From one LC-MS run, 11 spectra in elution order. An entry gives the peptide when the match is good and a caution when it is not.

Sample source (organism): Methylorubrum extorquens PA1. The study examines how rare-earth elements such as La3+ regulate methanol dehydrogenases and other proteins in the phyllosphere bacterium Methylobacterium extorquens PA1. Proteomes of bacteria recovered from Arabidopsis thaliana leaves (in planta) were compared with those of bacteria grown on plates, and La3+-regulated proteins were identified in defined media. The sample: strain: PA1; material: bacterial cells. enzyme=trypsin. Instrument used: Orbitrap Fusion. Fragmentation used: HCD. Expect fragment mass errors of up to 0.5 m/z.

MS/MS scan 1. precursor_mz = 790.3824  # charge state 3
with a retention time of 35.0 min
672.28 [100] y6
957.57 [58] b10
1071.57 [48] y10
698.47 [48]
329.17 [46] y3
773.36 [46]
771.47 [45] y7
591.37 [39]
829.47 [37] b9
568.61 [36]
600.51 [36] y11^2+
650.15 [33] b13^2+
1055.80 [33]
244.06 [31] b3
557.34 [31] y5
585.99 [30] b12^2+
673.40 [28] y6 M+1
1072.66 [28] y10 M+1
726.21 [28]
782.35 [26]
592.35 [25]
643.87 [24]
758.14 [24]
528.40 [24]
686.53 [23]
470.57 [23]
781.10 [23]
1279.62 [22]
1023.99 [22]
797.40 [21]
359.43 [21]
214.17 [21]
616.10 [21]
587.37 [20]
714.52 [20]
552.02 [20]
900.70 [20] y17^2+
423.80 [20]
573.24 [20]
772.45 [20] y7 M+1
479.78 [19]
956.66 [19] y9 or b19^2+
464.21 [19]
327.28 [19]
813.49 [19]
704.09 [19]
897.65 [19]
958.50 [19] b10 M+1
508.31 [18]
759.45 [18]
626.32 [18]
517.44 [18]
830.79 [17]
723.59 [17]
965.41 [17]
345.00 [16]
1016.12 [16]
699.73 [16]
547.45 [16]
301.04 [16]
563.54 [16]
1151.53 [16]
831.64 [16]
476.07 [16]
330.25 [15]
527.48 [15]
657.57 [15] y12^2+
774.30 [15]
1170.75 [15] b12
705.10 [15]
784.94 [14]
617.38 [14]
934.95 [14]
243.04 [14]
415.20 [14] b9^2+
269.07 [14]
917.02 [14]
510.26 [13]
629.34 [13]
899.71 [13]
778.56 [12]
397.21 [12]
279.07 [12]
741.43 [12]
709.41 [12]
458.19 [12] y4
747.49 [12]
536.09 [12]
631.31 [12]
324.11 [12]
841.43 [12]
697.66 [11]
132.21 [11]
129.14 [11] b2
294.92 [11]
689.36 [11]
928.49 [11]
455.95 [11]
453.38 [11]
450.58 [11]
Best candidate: GADPTKTSAQVNQN[Deamidated]GQVDVEGPR (fairly high, 95%)
Calculated mass: 2368.1255 Da

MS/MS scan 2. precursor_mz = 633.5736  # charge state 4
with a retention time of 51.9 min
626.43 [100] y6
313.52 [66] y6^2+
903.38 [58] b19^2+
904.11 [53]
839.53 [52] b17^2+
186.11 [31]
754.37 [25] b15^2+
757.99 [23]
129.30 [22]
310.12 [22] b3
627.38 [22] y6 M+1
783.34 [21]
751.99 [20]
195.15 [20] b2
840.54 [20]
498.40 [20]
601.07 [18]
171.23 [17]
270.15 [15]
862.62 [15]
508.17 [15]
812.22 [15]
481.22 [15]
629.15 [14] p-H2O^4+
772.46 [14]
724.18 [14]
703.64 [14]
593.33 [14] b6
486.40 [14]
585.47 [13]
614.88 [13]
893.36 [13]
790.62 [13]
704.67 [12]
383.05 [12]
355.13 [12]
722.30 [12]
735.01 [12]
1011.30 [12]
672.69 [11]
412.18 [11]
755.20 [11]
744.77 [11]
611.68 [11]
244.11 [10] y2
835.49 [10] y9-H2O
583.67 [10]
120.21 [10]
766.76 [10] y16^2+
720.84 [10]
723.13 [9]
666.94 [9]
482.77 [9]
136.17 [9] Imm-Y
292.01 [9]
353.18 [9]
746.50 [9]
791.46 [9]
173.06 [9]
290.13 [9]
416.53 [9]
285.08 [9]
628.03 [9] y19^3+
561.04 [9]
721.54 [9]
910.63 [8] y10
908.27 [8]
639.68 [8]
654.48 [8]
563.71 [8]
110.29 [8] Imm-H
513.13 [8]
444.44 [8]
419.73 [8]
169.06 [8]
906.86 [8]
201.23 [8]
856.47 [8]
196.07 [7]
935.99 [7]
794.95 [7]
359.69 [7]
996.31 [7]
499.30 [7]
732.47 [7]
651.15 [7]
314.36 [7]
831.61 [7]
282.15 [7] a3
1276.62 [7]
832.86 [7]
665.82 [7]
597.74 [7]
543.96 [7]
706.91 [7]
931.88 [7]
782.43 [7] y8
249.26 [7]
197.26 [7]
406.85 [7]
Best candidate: GHDPSVGYGEPRPASLGAGVPGDLPK via the M+1 peak (high, 99%)
Calculated mass: 2529.2612 Da

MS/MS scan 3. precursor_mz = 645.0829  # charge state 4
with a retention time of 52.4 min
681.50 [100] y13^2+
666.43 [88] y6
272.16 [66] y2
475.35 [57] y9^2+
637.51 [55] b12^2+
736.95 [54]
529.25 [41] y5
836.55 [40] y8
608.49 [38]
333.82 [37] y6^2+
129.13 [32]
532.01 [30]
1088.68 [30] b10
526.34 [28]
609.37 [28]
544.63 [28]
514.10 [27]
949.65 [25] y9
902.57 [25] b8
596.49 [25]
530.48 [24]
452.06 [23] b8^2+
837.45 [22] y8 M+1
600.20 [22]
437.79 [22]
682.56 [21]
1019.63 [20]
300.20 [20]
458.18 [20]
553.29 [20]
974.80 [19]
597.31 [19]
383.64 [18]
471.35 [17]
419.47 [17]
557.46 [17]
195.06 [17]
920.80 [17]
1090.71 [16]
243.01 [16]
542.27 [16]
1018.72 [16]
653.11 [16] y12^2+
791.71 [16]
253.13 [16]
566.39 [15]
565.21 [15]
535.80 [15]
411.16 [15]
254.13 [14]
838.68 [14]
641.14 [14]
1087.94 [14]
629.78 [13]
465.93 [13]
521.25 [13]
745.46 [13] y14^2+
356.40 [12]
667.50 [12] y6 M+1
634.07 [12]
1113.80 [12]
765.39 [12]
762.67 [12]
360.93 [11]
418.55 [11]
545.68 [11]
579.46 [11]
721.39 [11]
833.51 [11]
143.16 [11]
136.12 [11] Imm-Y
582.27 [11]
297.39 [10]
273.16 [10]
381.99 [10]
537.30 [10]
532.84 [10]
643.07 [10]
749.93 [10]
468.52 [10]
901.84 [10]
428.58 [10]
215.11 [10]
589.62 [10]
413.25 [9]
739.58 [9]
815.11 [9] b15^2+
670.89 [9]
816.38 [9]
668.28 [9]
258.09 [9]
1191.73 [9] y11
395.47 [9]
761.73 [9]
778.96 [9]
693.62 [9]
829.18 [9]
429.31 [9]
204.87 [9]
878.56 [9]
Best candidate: LKGHTN[Deamidated]SYGEQGIELLAVHAGEPR (fairly high, 90%)
Calculated mass: 2576.2983 Da

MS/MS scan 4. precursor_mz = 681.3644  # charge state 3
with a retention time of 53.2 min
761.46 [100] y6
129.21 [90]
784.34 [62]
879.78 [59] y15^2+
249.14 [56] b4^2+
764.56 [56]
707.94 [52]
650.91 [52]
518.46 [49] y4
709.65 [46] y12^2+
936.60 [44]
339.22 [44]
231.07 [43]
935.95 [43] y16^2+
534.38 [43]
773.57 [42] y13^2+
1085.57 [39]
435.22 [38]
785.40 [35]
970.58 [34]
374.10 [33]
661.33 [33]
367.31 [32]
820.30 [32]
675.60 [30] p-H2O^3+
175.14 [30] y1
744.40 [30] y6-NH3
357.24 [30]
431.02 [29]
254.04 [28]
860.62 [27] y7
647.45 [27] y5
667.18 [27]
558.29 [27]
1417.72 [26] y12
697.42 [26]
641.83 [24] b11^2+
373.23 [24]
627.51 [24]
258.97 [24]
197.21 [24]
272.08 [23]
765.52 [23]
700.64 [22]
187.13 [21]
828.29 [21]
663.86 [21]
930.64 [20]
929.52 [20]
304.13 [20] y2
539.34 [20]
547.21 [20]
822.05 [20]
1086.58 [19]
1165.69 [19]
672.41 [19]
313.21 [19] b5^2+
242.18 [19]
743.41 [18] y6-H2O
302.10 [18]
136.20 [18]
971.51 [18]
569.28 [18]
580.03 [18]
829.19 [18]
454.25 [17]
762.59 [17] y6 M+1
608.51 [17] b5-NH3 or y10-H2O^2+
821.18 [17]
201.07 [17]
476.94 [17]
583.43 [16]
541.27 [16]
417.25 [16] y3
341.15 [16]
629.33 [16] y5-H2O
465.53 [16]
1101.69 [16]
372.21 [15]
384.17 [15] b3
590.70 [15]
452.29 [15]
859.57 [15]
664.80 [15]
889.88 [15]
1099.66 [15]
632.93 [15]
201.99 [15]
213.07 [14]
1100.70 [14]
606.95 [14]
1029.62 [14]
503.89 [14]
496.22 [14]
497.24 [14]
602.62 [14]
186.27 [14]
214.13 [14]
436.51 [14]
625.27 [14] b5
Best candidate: [Carbamyl]-KLVLKPSDEEVNETLER (very low, 25%); else KLVLK[Carbamyl]PSDEEVNETLER (very low, 5%)
Too few site-determining ions to place the modification firmly.

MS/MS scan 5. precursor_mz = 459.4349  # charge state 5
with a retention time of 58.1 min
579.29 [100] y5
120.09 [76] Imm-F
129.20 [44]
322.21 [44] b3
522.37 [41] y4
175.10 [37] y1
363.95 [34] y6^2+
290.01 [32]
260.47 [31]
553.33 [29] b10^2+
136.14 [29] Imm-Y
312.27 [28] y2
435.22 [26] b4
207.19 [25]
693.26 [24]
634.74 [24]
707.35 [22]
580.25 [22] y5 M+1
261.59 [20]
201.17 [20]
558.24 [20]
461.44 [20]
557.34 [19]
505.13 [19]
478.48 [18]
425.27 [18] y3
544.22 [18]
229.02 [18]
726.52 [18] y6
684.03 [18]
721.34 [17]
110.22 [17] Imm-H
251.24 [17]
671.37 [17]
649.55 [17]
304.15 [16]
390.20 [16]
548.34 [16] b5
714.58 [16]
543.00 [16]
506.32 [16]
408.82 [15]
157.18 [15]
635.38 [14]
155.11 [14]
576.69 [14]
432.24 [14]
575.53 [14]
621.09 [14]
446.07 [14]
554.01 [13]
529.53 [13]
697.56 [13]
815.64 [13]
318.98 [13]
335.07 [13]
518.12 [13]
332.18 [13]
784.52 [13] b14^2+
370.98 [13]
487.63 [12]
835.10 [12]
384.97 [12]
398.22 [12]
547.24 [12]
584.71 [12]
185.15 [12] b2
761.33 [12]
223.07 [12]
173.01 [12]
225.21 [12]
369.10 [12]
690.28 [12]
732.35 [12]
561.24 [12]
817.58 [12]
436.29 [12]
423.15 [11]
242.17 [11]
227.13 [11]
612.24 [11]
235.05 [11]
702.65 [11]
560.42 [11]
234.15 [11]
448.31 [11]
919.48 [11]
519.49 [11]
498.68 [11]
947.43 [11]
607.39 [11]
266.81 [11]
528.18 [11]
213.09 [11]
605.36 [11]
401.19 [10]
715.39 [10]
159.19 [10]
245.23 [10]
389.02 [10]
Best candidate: ALHLLN[Deamidated]GNRDYPDSFGPLHR (fairly high, 90%); else ALHLLNGN[Deamidated]RDYPDSFGPLHR (very low, 5%)
Too few site-determining ions to place the modification firmly.
Calculated mass: 2292.1400 Da

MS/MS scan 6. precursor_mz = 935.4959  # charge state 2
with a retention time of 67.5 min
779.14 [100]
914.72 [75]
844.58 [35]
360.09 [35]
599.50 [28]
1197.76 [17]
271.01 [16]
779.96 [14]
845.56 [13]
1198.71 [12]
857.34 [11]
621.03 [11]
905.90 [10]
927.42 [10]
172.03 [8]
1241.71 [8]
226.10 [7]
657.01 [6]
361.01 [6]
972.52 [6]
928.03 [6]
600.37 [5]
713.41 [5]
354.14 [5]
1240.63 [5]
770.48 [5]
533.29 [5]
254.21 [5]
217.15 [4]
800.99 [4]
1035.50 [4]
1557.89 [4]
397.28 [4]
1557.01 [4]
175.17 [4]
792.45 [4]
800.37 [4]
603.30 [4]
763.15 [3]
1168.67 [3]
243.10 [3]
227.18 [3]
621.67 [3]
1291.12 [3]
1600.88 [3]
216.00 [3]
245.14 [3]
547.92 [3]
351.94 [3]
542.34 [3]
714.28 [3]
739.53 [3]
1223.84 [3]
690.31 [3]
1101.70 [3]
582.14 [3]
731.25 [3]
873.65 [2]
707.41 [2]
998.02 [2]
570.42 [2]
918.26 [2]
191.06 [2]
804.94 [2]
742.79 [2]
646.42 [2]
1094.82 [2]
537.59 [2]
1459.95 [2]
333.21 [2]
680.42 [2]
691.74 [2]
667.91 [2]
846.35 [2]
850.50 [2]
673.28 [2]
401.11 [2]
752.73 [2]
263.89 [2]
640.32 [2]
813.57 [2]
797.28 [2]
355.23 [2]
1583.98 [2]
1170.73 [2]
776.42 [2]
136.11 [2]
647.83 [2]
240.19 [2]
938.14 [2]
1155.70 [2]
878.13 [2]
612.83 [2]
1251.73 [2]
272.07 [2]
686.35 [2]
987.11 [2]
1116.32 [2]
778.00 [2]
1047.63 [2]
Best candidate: none found

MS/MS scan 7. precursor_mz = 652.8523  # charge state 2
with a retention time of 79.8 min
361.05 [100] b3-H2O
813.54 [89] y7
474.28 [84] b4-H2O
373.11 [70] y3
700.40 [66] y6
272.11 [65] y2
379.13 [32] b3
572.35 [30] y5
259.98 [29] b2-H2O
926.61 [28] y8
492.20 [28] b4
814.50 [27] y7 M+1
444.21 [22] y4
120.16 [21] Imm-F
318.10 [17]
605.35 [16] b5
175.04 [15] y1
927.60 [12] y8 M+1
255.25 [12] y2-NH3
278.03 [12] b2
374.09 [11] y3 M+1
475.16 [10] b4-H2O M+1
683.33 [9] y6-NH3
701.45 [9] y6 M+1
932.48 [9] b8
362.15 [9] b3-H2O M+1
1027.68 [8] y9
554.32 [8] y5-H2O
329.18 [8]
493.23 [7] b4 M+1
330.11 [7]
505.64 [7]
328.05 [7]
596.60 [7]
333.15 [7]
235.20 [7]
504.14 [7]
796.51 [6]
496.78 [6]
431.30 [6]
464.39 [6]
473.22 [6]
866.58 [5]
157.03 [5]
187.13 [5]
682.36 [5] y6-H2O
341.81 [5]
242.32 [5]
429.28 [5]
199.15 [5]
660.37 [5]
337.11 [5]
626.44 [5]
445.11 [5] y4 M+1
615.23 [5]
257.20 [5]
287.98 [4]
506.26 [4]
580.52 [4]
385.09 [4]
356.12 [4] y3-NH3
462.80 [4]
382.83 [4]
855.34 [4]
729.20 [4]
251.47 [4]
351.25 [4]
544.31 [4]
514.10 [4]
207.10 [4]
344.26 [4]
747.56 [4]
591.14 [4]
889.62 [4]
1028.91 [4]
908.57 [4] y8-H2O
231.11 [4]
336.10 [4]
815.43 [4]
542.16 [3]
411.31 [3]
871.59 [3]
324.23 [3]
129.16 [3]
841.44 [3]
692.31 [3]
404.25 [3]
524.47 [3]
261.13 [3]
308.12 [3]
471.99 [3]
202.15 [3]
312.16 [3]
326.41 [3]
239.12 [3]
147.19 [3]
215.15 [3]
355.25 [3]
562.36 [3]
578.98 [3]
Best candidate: [Carbamyl]-SFTLIQQATPR (fairly high, 90%)
Calculated mass: 1303.6884 Da

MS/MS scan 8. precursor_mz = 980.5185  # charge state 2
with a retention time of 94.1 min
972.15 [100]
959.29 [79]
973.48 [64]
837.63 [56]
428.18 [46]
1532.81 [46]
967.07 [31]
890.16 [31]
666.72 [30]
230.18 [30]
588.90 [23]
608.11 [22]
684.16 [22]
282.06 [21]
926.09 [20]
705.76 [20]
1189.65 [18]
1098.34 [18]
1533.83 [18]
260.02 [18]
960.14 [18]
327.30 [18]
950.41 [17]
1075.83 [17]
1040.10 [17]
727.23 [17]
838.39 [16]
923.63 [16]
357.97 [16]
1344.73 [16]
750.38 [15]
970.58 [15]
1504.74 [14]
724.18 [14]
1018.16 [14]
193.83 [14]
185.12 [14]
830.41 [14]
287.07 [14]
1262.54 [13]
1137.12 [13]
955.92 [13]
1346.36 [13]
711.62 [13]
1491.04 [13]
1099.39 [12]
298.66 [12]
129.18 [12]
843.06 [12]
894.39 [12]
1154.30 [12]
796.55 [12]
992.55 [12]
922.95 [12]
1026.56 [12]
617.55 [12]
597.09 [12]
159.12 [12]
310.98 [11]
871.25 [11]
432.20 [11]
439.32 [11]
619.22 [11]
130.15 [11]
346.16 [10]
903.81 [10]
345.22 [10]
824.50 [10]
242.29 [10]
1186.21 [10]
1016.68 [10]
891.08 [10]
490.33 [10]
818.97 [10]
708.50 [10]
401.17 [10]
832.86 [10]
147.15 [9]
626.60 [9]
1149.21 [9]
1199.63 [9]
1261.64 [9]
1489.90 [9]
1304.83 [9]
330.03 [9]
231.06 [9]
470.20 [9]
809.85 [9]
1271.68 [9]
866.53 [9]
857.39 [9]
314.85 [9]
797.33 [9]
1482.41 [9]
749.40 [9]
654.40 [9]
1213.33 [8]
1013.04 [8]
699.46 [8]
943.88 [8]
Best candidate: none found

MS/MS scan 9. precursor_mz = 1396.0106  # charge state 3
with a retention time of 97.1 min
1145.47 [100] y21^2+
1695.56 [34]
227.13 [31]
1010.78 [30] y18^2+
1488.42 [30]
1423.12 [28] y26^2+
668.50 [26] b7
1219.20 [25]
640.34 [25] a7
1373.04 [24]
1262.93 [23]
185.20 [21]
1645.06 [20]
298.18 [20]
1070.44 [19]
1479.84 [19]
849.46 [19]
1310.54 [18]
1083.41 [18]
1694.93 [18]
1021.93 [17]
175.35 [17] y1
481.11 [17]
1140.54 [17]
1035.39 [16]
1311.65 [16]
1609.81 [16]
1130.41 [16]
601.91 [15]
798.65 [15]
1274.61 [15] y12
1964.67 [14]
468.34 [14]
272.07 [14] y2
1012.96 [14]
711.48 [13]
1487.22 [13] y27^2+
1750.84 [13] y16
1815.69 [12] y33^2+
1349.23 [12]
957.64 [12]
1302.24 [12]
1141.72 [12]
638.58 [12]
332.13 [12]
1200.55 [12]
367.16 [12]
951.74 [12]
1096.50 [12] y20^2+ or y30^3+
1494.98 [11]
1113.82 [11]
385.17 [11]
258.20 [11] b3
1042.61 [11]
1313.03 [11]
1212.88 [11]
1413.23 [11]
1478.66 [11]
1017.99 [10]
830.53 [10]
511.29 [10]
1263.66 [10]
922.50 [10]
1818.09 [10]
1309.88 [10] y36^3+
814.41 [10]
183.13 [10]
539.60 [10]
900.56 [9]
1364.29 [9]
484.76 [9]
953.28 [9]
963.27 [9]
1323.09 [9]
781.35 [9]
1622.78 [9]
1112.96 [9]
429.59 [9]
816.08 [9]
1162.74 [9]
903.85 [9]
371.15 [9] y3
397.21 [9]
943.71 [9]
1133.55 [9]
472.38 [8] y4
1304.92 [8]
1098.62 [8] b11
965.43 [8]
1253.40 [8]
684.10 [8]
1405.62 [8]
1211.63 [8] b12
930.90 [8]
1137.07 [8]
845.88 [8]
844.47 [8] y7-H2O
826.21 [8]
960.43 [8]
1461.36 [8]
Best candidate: GLSPEALETAELETSGYFPGDRLYAIENGPSGFNETVPR via the M+2 peak (medium, 65%); else GLSPEALETAELETSGYFPGDRLYAIEN[Deamidated]GPSGFNETVPR via the M+1 peak (very low, 20%)
Deamidation and a 13C precursor both add about 1 Da.

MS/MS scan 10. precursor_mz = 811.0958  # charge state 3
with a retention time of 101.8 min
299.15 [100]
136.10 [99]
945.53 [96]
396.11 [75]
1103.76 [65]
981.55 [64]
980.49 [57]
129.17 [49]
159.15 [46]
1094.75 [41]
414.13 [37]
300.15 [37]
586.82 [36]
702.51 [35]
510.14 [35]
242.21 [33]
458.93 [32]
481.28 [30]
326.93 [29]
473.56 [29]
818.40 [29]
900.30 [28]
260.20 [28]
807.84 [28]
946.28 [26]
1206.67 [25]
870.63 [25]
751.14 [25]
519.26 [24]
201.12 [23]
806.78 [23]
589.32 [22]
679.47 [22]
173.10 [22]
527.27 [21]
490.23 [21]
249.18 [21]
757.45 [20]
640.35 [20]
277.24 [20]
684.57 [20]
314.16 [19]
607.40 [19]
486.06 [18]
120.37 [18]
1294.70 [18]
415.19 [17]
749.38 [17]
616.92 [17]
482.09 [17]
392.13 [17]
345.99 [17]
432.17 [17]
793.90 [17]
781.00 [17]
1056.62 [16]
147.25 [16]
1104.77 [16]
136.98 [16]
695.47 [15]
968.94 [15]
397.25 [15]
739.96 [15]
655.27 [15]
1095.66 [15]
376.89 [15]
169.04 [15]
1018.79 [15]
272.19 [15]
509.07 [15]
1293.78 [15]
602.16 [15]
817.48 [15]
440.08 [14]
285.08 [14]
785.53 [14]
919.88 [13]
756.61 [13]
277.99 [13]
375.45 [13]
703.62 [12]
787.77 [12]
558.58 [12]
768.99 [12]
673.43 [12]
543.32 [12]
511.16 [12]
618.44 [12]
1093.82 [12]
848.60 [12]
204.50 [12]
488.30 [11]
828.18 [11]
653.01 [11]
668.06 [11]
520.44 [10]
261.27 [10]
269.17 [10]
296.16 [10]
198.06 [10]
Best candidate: unassigned

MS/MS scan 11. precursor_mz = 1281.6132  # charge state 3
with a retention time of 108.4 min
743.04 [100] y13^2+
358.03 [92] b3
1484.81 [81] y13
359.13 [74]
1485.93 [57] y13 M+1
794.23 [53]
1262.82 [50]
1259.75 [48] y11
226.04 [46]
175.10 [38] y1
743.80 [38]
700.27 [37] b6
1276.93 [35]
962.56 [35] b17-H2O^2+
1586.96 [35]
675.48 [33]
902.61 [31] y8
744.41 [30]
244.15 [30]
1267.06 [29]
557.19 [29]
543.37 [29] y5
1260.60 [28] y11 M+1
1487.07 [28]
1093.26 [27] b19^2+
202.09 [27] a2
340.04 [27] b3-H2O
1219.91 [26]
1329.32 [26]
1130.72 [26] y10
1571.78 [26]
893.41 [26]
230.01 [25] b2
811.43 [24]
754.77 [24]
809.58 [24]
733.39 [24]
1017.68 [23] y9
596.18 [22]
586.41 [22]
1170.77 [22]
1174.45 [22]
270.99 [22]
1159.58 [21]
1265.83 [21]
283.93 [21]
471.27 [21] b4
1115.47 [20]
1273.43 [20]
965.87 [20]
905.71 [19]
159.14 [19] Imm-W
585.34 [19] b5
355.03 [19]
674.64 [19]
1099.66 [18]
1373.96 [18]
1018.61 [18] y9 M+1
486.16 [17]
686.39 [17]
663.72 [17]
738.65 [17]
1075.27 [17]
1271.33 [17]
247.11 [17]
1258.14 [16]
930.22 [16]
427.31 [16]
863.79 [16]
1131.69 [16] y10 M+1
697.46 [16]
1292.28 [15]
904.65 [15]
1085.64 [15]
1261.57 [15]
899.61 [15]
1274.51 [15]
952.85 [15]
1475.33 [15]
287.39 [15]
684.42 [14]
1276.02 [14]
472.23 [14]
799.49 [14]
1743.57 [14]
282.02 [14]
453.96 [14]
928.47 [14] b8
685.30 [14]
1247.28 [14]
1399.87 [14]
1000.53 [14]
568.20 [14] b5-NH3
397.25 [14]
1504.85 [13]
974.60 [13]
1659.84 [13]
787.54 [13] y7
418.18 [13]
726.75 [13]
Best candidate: NDQLNDPMVSEEHITAFGWATPQEIDDIMALAIR via the M+2 peak (fairly high, 90%); else NDQLNDPMVSEEHITAFGWATPQ[Deamidated]EIDDIMALAIR via the M+1 peak (very low, 10%)
Deamidation and a 13C precursor both add about 1 Da.
Calculated mass: 3839.8135 Da